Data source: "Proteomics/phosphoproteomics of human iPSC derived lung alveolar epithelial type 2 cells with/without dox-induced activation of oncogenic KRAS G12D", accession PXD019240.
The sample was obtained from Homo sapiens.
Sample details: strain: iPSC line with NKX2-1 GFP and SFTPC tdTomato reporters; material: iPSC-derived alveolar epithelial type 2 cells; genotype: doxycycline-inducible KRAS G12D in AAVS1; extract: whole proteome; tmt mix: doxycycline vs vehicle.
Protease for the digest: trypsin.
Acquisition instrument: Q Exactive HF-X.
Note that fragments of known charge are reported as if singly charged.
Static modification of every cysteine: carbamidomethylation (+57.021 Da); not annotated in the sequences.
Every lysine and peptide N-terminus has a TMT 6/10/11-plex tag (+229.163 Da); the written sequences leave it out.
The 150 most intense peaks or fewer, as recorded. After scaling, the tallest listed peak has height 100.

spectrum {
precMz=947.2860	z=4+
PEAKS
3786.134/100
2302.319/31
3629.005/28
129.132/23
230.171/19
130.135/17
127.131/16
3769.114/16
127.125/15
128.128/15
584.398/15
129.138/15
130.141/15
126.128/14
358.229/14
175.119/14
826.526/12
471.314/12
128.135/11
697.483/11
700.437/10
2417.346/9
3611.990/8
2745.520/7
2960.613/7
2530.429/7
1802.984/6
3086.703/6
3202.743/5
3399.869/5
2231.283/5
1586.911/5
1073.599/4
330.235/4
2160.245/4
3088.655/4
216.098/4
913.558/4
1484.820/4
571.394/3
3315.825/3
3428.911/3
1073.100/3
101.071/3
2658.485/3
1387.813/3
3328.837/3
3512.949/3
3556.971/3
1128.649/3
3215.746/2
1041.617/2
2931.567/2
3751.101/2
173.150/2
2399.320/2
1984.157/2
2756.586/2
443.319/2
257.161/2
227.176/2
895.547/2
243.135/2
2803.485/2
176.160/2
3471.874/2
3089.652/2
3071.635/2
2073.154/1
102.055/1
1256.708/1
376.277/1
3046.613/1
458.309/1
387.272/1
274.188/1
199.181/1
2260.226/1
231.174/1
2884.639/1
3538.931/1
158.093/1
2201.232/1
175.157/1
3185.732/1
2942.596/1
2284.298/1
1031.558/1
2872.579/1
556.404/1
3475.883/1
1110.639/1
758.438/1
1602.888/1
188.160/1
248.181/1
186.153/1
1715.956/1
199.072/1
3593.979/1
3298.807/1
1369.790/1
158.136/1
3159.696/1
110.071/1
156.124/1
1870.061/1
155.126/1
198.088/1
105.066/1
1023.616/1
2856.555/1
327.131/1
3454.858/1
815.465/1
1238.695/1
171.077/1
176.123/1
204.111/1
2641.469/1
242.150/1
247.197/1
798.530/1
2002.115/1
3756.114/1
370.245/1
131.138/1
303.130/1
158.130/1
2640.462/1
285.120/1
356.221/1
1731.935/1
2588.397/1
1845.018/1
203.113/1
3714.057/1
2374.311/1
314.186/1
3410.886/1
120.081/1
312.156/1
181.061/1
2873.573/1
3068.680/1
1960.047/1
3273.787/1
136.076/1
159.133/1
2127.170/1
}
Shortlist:
#1 QLLLESQSQLDAAKSEAQKQSDELALVR (99%)
PTMs: only the fixed ones
Theoretical neutral mass: 3785.1143 Da
Explained intensity: 83%
Bonds covered: 27 of 27
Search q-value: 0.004
Protein match: Ribosome-binding protein 1 (RRBP1, Q9P2E9)
Peaks accounted for: 101.071 = imm Q, 102.055 = imm E, 126.128 = reporter ion, 127.125 = reporter ion, 127.131 = reporter ion, 128.128 = reporter ion, 128.135 = reporter ion, 129.132 = reporter ion, 129.138 = reporter ion, 130.135 = reporter ion, 130.141 = reporter ion, 131.138 = reporter ion, 158.093 = y1-NH3, 175.119 = y1, 176.123 = y1 isotope, 198.088 = SQ-H2O internal, 199.181 = LL-CO internal, 216.098 = SQ internal, 227.176 = LL internal, 230.171 = intact tag, 231.174 = intact tag isotope, 242.150 = QL internal, 243.135 = LE internal, 257.161 = y2-NH3, 274.188 = y2, 285.120 = SQS-H2O internal, 303.130 = SQS internal, 330.235 = a1, 356.221 = LLE internal, 358.229 = b1, 370.245 = y3-NH3, 387.272 = y3, 443.319 = a2, 458.309 = y4, 471.314 = b2, 556.404 = a3, 571.394 = y5, 584.398 = b3, 697.483 = b4, 700.437 = y6, 758.438 = y11²⁺, 798.530 = a5, 815.465 = y7, 826.526 = b5, 895.547 = b6-H2O, 913.558 = b6, 1023.616 = b7-H2O, 1041.617 = b7, 1110.639 = b8-H2O, 1128.649 = b8, 1238.695 = b9-H2O, 1256.708 = b9, 1369.790 = b10, 1387.813 = y10, 1484.820 = b11, 1586.911 = y12, 1715.956 = y13, 1802.984 = y14, 1984.157 = b14, 2160.245 = y15, 2231.283 = y16, 2284.298 = y17-H2O, 2302.319 = y17, 2399.320 = b18, 2417.346 = y18, 2530.429 = y19, 2640.462 = y20-H2O, 2641.469 = y20-H2O isotope, 2658.485 = y20, 2745.520 = y21, 2756.586 = b19, 2856.555 = y22-NH3, 2884.639 = b20, 2942.596 = y23-H2O, 2960.613 = y23, 3068.680 = b22-H2O, 3071.635 = y24-H2O, 3086.703 = b22, 3185.732 = y25-NH3, 3202.743 = y25, 3215.746 = b23, 3298.807 = y26-NH3, 3315.825 = y26, 3328.837 = b24, 3399.869 = b25, 3410.886 = y27-H2O, 3428.911 = y27, 3512.949 = b26, 3593.979 = b27-H2O, 3611.990 = b27, 3786.134 = precursor